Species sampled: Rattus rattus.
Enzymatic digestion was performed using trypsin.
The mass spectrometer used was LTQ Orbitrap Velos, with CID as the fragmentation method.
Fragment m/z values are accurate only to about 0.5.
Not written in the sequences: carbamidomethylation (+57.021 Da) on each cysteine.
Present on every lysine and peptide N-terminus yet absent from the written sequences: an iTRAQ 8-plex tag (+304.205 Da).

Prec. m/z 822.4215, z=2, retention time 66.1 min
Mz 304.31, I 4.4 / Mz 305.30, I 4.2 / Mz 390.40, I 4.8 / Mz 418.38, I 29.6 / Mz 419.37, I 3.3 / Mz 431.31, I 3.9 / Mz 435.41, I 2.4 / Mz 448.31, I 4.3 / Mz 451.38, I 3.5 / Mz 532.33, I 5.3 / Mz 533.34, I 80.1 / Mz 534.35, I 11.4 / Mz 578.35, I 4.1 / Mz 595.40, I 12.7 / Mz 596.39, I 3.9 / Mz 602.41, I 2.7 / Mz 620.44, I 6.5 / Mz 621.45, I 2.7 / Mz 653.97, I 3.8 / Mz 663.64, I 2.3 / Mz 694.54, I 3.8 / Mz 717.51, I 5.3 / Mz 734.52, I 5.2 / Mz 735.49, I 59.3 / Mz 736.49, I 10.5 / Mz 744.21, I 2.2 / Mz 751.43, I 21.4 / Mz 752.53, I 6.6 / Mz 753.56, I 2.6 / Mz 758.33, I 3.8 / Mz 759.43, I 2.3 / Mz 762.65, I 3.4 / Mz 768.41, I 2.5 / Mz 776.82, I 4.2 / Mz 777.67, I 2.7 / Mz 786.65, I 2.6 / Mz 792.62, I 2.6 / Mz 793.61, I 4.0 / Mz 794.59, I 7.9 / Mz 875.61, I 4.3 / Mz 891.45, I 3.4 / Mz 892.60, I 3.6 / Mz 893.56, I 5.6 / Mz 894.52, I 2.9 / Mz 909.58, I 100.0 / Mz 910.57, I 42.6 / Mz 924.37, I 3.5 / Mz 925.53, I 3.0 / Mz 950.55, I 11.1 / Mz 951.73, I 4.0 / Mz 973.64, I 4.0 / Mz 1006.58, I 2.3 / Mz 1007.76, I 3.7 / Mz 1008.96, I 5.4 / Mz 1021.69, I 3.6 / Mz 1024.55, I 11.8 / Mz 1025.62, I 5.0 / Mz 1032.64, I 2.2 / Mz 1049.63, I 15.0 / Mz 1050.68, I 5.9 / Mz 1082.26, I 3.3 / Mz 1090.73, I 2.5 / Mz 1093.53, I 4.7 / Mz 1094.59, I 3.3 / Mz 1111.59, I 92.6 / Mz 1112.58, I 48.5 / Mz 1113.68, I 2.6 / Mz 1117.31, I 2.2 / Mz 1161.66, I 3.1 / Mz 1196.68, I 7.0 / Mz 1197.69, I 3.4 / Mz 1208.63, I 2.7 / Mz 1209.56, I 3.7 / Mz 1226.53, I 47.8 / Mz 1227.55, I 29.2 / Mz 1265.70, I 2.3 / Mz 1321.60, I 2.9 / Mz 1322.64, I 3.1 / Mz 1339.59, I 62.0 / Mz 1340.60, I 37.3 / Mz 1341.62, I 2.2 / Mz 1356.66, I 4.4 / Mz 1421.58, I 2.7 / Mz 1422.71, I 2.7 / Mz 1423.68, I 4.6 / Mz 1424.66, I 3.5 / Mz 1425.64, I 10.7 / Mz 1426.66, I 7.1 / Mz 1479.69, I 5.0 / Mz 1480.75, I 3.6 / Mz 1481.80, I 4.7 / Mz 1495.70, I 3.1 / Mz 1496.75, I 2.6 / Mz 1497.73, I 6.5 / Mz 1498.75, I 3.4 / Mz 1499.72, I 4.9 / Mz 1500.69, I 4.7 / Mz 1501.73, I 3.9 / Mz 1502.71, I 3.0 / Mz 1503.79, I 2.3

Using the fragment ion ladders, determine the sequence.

The 2+ precursor at m/z 822.4215 corresponds to a neutral mass of 1642.828 Da.

The y-ion series, read from the C-terminus, with a start of 19.018 (water plus a proton):
y? 448.31: +429.29 = unidentified residues
y? 595.40: +147.09 = F
y? 694.54: +99.14 = V
y? 751.43: +56.89 = G
y? 909.58: +158.15 = a gap that may be A + S, or G + T (this step gives no order)
y? 1024.55: +114.97 = D
y? 1111.59: +87.04 = S
y? 1226.53: +114.94 = D
From: last y ion; to: whole peptide (MH+); difference: 417.31 = L/I with the terminal +304.21

Reading the b ions from the N-terminus, with a proton (1.007) as the start:
b1 418.38: +417.37 = L/I with the terminal +304.21
b2 533.34: +114.96 = D
b3 620.44: +87.10 = S
b4 735.49: +115.05 = D
b6 893.56: +158.07 = a gap that may be A + S, or G + T (this step gives no order)
b7 950.55: +56.99 = G
b8 1049.63: +99.08 = V
b9 1196.68: +147.05 = F
b10 1356.66: +159.98 = C(+57.02)
From the last b ion to the whole peptide (MH+ - H2O): 269.17 = a gap that may be L/I + R (this step gives no order)

Reading, N- to C-terminus: LDSD{158.07}GVFC{269.17} (unresolved stretches are given as masses). Each L may be isoleucine.

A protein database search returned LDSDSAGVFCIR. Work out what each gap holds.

158.07 Da is SA, whose residues add up to 158.069.
269.17 Da is IR, whose residues add up to 269.185.
The whole peptide comes to 1642.829 Da, against 1642.828 measured.

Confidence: 99%
Identified fragments: a1 390.40; b1 418.38; b1 isotope 419.37; y3-NH3 431.31; y3 448.31; b2 533.34; b2 isotope 534.35; y4-NH3 578.35; y4 595.40; y4 isotope 596.39; b3-H2O 602.41; b3 620.44; b3 isotope 621.45; y5 694.54; b4-H2O 717.51; y6-NH3 734.52; b4 735.49; b4 isotope 736.49; y6 751.43; y6 isotope 752.53; a5 794.59; b6-H2O 875.61; y8-H2O 891.45; y8-NH3 892.60; b6 893.56; b6 isotope 894.52; y8 909.58; y8 isotope 910.57; b7 950.55; b7 isotope 951.73; y9-H2O 1006.58; y9 1024.55; y9 isotope 1025.62; b8 1049.63; b8 isotope 1050.68; y10-H2O 1093.53; y10 1111.59; y10 isotope 1112.58; b9 1196.68; b9 isotope 1197.69; y11-H2O 1208.63; y11-NH3 1209.56; y11 1226.53; y11 isotope 1227.55; b10 1356.66